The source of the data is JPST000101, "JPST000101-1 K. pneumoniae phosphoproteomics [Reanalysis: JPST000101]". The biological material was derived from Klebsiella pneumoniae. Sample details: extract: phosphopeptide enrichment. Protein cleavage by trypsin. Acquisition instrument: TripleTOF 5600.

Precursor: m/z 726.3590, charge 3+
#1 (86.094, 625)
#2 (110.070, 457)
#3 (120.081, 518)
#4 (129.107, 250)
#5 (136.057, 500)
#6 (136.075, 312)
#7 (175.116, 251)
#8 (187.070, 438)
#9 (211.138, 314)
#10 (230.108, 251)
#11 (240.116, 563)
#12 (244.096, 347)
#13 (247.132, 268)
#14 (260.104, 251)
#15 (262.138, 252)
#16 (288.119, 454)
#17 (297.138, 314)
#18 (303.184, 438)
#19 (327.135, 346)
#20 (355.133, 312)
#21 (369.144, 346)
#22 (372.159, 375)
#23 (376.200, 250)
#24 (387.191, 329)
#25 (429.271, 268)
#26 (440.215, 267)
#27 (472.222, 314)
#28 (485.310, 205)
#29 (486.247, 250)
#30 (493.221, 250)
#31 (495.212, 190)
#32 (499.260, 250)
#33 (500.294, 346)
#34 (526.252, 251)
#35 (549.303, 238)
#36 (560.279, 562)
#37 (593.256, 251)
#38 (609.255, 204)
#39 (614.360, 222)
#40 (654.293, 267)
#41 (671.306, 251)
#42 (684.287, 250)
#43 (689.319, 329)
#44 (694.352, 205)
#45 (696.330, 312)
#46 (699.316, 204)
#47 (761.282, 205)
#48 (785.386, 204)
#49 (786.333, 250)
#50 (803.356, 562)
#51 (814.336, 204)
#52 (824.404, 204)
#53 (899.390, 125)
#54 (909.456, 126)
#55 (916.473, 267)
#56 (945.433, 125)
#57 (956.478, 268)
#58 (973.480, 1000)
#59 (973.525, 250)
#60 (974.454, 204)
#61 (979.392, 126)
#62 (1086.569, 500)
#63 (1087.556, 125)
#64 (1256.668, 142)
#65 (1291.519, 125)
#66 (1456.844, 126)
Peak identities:
mz,ion
175.116,y1
560.279,y4
689.319,y5
803.356,y6
973.480,y8
1086.569,y9
1256.668,y11
187.070,b2
671.306,y5-H2O
786.333,y6-NH3
86.094,imm L/I
120.081,imm F
Match: GEMQQTVFGILGINEQEQR 0.90
Formula: C92H149N27O32S; Matched intensity: 27%; Backbone bonds with an ion: 8 of 18; Protein match: Aspartate--tRNA ligase (aspS, A6TB35); Protein's organism: Klebsiella pneumoniae; Order taken from the database: G1-E2, M3-F8, G9-I10, G12-I13, Q16-Q18